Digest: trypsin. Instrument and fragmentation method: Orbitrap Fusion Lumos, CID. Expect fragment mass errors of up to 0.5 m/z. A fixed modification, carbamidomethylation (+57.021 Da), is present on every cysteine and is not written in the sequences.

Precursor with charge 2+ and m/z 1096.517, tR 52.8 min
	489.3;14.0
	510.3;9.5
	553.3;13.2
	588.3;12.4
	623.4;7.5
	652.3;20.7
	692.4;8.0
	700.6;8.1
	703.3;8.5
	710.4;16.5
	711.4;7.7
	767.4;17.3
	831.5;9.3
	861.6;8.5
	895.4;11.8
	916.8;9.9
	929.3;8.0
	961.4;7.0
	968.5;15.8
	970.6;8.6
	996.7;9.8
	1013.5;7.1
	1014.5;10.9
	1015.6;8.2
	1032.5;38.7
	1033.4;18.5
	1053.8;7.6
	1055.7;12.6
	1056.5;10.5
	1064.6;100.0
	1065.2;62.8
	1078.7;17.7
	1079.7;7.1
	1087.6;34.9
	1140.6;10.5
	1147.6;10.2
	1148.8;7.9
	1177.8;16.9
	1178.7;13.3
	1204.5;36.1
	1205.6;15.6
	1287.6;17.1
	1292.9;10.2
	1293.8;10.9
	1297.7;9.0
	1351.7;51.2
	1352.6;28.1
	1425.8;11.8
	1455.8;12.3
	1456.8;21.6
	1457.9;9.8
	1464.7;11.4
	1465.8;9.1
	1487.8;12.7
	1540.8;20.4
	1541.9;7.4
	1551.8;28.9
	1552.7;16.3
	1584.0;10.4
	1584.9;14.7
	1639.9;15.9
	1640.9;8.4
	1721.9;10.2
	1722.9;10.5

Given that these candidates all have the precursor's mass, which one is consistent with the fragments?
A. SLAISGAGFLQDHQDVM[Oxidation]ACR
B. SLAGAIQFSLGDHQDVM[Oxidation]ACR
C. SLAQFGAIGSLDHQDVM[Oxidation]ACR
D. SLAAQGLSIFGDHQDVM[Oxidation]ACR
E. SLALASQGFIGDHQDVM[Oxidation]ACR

D (SLAAQGLSIFGDHQDVM[Oxidation]ACR).

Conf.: very strong
Peak assignments:
553.3 → y4
652.3 → y5 +V
767.4 → y6 +D
895.4 → y7 +Q
1032.5 → y8 +H
1147.6 → y9 +D
1204.5 → y10 +G
1351.7 → y11 +F
1464.7 → y12 +I
1551.8 → y13 +S
1721.9 → y15 +GL
861.6 → y15++
961.4 → y17++ +AQ
996.7 → y18++ +A
1297.7 → b13
1425.8 → b14 +Q
1540.8 → b15 +D
1639.9 → b16 +V
1014.5 → y8-H2O
510.3 → b6-H2O
623.4 → b7-H2O
710.4 → b8-H2O
970.6 → b10-H2O
1087.6 → prec-H2O++
1015.6 → y8-H2O iso1
1033.4 → y8 iso1
1205.6 → y10 iso1
1352.6 → y11 iso1
1465.8 → y12 iso1
1541.9 → b15 iso1
1552.7 → y13 iso1
1640.9 → b16 iso1
1722.9 → y15 iso1